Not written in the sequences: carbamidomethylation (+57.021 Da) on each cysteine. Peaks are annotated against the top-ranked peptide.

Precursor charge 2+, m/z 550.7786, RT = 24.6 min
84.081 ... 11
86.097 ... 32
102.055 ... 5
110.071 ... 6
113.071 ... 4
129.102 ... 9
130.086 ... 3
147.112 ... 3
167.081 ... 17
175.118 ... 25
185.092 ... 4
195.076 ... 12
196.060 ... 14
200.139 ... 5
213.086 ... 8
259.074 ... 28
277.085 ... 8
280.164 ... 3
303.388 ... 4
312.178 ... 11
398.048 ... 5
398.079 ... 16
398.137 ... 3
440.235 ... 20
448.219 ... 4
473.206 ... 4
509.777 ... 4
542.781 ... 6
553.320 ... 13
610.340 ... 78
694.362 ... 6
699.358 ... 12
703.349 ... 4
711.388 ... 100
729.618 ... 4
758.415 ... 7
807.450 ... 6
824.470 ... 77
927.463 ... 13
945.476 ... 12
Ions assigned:
175.118  y1 +R
312.178  y2 +H
440.235  y3 +Q
553.320  y4 +L
610.340  y5 +G
711.388  y6 +T
824.470  y7 +L
277.085  b2 +EM[+15.9949]
694.362  y6-NH3
807.450  y7-NH3
213.086  b2-CH4SO
259.074  b2-H2O
473.206  b4-H2O
102.055  a1
86.097  immonium L/I
110.071  immonium H
Peptide call: EM[+15.9949]LTGLQHR (confidence 99%)
Modified residues: oxidation on M2
Calculated mass: 1099.5444 Da
Backbone bonds with an ion: 7 of 8
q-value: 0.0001
Protein: Major egg antigen (A0A5K4F2D7)
Taxon: Schistosoma mansoni
Residues the ladder does not order: E1-M2

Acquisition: The origin of the sample is Schistosoma mansoni. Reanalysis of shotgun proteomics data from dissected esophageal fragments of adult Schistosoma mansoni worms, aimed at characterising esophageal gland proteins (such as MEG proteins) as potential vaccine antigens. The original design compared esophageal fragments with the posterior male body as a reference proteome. Sample details: material: esophageal fragment of adult worm; time: adult, 45 days after mouse infection. Digestion was done with trypsin. Instrument of acquisition: Q Exactive HF.